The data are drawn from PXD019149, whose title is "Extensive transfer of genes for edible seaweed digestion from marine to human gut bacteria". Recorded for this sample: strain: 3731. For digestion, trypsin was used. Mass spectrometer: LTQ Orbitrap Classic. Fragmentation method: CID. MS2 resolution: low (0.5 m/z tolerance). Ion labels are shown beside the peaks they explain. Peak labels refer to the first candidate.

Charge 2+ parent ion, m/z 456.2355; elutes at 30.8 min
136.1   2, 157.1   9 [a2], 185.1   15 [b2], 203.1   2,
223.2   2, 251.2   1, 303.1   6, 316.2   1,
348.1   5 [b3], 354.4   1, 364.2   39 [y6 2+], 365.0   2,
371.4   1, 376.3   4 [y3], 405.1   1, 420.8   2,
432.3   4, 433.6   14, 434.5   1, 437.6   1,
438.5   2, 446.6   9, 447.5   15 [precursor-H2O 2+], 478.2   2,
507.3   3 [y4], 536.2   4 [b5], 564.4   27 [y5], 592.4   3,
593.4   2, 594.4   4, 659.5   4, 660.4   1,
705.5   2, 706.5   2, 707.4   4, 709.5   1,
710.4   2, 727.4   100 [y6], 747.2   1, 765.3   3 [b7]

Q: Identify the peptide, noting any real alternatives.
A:
  ALYGMTQK, 0.99

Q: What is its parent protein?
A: Uncharacterized protein (PO127_10555, A0AAP3SGC3), residues 140 to 147 (other genes whose proteins hold it: 3).

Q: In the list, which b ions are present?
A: b2, b3, b5 and b7.

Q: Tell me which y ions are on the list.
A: y3, y4, y5 and y6.